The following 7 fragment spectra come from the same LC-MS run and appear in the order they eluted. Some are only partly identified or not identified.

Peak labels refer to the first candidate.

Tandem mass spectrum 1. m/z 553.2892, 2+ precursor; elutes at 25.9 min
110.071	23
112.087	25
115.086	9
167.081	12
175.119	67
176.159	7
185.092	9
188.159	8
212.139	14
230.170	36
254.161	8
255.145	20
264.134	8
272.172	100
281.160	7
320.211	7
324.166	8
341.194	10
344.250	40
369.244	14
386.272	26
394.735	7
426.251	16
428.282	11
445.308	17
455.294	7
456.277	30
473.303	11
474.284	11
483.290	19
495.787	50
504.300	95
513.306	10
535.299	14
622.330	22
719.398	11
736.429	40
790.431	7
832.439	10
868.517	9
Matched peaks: 175.119 [y1 +R] | 272.172 [y2 +P] | 386.272 [b1 +[TMT6plex]-R] | 473.303 [b2 +S] | 254.161 [y2-H2O] | 255.145 [y2-NH3] | 341.194 [y3-H3PO4] | 535.299 [y5-H3PO4] | 622.330 [y6-H3PO4] | 455.294 [b2-H2O] | 456.277 [b2-NH3] | 736.429 [b5-H3PO4] | 445.308 [a2] | 504.300 [prec-H3PO4++] | 167.081 [internal-SP-H2O] | 185.092 [internal-SP] | 112.087 [Imm-R-NH3] | 230.170 [whole tag]
Putative peptide: [TMT6plex]-RSPPS[Phospho]PR
Posterior probability: 0.99
Explained intensity: 64%; Bonds covered: 4 of 6; Residues whose order the peaks leave open: P3-S5

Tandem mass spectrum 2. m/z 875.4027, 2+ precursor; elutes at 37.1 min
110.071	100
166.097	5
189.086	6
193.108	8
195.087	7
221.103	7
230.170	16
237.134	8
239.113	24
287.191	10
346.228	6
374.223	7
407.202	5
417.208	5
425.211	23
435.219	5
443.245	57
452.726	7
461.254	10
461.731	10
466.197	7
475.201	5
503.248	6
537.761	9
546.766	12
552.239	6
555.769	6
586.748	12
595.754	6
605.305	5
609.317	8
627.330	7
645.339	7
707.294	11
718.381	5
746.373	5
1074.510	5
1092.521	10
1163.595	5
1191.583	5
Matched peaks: 287.191 [b1 +[TMT6plex]-G] | 374.223 [b2 +S] | 461.254 [b3 +S] | 645.339 [b5 +PS] | 475.201 [b7++ +HS[Phospho]] | 425.211 [y4-H2O] | 443.245 [b3-H2O] | 627.330 [b5-H2O] | 466.197 [b7-H2O++] | 461.731 [b8-H3PO4++] | 552.239 [b9-H2O++] | 555.769 [b10-H3PO4++] | 595.754 [b10-H2O++] | 605.305 [b11-H3PO4++] | 346.228 [a2] | 189.086 [internal-TS] | 221.103 [internal-HT-H2O] | 237.134 [internal-VH] | 239.113 [internal-HT] | 110.071 [Imm-H] | 230.170 [whole tag]
Putative peptide: [TMT6plex]-GSSPSHS[Phospho]ATSVHTSV
Posterior probability: 0.55
Also possible: [TMT6plex]-GSSPSHSATS[Phospho]VHTSV (0.15); [TMT6plex]-GSSPS[Phospho]HSATSVHTSV (0.10); [TMT6plex]-GSSPSHSAT[Phospho]SVHTSV (0.10)
Source protein: Phosphatidylinositol-3-phosphate phosphatase MTMR1 (MTMR1, Q13613); Location: 651-665; Protein's organism: Homo sapiens

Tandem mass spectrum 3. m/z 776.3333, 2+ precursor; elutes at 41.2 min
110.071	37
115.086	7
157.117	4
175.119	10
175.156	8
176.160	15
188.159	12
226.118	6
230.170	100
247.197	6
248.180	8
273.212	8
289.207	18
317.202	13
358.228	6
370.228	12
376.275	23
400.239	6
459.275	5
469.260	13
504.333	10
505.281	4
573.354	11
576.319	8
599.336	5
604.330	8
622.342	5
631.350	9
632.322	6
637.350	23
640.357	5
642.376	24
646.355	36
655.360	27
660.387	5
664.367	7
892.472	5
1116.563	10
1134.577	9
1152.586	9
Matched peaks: 376.275 [y1 +K[TMT6plex]] | 504.333 [y2 +Q] | 317.202 [b1 +[TMT6plex]-S] | 573.354 [y3-H3PO4] | 660.387 [y4-H3PO4] | 400.239 [b2-CH4SO] | 289.207 [a1] | 230.170 [whole tag]
Putative peptide: [TMT6plex]-SM[Oxidation]S[Phospho]YSS[Phospho]QK[TMT6plex]
Posterior probability: 0.45
Also possible: [TMT6plex]-SM[Oxidation]SY[Phospho]SS[Phospho]QK[TMT6plex] (0.15); [TMT6plex]-SM[Oxidation]SY[Phospho]S[Phospho]SQK[TMT6plex] (0.10); [TMT6plex]-SM[Oxidation]S[Phospho]YS[Phospho]SQK[TMT6plex] (0.05)

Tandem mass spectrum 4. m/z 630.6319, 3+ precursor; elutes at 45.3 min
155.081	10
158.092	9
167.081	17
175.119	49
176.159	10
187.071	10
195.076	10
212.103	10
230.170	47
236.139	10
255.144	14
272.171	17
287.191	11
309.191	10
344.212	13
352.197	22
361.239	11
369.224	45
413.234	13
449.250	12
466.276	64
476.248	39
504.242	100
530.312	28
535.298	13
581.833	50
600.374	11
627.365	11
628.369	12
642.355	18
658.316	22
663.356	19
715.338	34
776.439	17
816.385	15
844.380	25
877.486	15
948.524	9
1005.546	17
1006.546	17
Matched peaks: 175.119 [y1 +R] | 272.171 [y2 +P] | 369.224 [y3 +P] | 466.276 [y4 +P] | 287.191 [b1 +[TMT6plex]-G] | 344.212 [b2 +G] | 504.242 [b3 +C[Carbamidomethyl]] | 658.316 [b5 +PG] | 715.338 [b6 +G] | 844.380 [b7 +E] | 158.092 [y1-NH3] | 255.144 [y2-NH3] | 352.197 [y3-NH3] | 449.250 [y4-NH3] | 663.356 [y6-H3PO4] | 776.439 [y7-H3PO4] | 877.486 [y8-H3PO4] | 948.524 [y9-H3PO4] | 476.248 [a3] | 816.385 [a7] | 155.081 [internal-PG] | 187.071 [internal-GE] | 212.103 [internal-PGG] | 230.170 [whole tag]
Putative peptide: [TMT6plex]-GGC[Carbamidomethyl]PGGEATLS[Phospho]QPPPR
Posterior probability: 0.99
Explained intensity: 71%; Bonds covered: 10 of 15; Source protein: Transcription factor BTF3 (BTF3, P20290); Location: 20-35; Protein's organism: Homo sapiens; Residues whose order the peaks leave open: P4-G5, A8-Q12

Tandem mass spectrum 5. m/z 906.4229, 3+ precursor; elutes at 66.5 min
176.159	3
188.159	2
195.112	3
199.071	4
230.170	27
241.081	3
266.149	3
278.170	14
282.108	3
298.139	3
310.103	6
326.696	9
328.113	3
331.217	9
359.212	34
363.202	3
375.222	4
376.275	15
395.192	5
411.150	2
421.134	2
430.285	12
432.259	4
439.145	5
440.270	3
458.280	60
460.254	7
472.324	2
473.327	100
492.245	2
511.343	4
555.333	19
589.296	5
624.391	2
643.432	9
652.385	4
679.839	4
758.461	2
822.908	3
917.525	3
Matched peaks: 376.275 [y1 +K[TMT6plex]] | 473.327 [y2 +P] | 643.432 [y4 +GL] | 758.461 [y5 +D] | 359.212 [b1 +[TMT6plex]-E] | 458.280 [b2 +V] | 555.333 [b3 +P] | 652.385 [b4 +P] | 917.525 [b7 +PPA] | 440.270 [b2-H2O] | 331.217 [a1] | 430.285 [a2] | 624.391 [a4] | 195.112 [internal-PP] | 266.149 [internal-PPA] | 298.139 [internal-PAE] | 363.202 [internal-PPPA] | 395.192 [internal-PPAE] | 460.254 [internal-PPPPA] | 492.245 [internal-PPPAE] | 589.296 [internal-PPPPAE] | 230.170 [whole tag]
Putative peptide: [TMT6plex]-EVPPPPAEES[Phospho]EEEDDDGLPK[TMT6plex]
Posterior probability: 0.90
Explained intensity: 81%; Bonds covered: 9 of 19; Source protein: Anthrax toxin receptor 1 (ANTXR1, Q9H6X2); Location: 353-372; Protein's organism: Homo sapiens; Residues whose order the peaks leave open: P5-A7, E8-D15, G17-L18

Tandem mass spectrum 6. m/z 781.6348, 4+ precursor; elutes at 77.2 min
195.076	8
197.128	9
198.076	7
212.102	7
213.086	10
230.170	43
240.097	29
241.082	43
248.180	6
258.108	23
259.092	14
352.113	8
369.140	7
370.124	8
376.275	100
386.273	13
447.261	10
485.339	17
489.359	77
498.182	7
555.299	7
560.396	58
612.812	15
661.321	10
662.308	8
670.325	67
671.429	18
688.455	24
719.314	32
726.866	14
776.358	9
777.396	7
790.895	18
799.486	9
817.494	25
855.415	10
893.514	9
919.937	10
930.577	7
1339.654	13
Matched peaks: 376.275 [y1 +K[TMT6plex]] | 489.359 [y2 +I] | 560.396 [y3 +A] | 688.455 [y4 +Q] | 817.494 [y5 +E] | 930.577 [y6 +I] | 386.273 [b1 +[TMT6plex]-R] | 485.339 [b2 +V] | 719.314 [b11++] | 671.429 [y4-NH3] | 799.486 [y5-H2O] | 893.514 [b7-H3PO4] | 447.261 [b7-H3PO4++] | 555.299 [b9-H3PO4++] | 612.812 [b10-H3PO4++] | 1339.654 [b11-H3PO4] | 670.325 [b11-H3PO4++] | 726.866 [b12-H3PO4++] | 790.895 [b13-H3PO4++] | 855.415 [b14-H3PO4++] | 919.937 [b15-H3PO4++] | 197.128 [internal-VP] | 240.097 [internal-QE-H2O] | 241.082 [internal-EE-H2O] | 258.108 [internal-QE] | 259.092 [internal-EE] | 230.170 [whole tag]
Putative peptide: [TMT6plex]-RVPGQGS[Phospho]SEDDLQEEEQIEQAIK[TMT6plex]
Posterior probability: 0.95
Also possible: [TMT6plex]-RVPGQGSS[Phospho]EDDLQEEEQIEQAIK[TMT6plex] (0.05)
Explained intensity: 88%; Bonds covered: 9 of 22; Source protein: Secretogranin-2 (SCG2, P13521); Location: 526-548; Protein's organism: Homo sapiens; Residues whose order the peaks leave open: P3-D11, L12-Q17

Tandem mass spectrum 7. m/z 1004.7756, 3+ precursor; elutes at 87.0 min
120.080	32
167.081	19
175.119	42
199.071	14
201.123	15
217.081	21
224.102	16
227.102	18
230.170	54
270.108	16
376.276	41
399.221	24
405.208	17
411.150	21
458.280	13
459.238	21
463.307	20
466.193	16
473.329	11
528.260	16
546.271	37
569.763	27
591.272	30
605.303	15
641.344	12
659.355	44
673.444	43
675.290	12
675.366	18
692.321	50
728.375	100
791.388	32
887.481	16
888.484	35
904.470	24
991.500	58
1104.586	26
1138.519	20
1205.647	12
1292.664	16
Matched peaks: 175.119 [y1 +R] | 405.208 [y3 +TE] | 591.272 [y5 +GE] | 692.321 [y6 +T] | 791.388 [y7 +V] | 904.470 [y8 +L] | 991.500 [y9 +S] | 1104.586 [y10 +I] | 1292.664 [y12 +ST] | 459.238 [b2 +[TMT6plex]-DN] | 546.271 [b3 +S] | 659.355 [b4 +I] | 675.290 [y6-NH3] | 528.260 [b3-H2O] | 641.344 [b4-H2O] | 728.375 [b5-H3PO4] | 199.071 [internal-DT-H2O] | 201.123 [internal-SI] | 217.081 [internal-DT] | 227.102 [internal-PE] | 230.170 [whole tag]
Putative peptide: [TMT6plex]-DNSIS[Phospho]PES[Phospho]DVDTASTISLVTGETER
Posterior probability: 0.60
Also possible: [TMT6plex]-DNSIS[Phospho]PESDVDT[Phospho]ASTISLVTGETER (0.30)
Source protein: Centrosomal protein of 170 kDa (CEP170, Q5SW79); Location: 926-950; Protein's organism: Homo sapiens

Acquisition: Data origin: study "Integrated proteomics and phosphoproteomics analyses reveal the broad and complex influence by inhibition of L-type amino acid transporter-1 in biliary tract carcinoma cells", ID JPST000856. Species sampled: Homo sapiens. Recorded for this sample: strain: KKU-100; material: biliary tract cancer cells; extract: IMAC phosphopeptide enrichment. Digestion: trypsin. Acquisition was done on Q Exactive.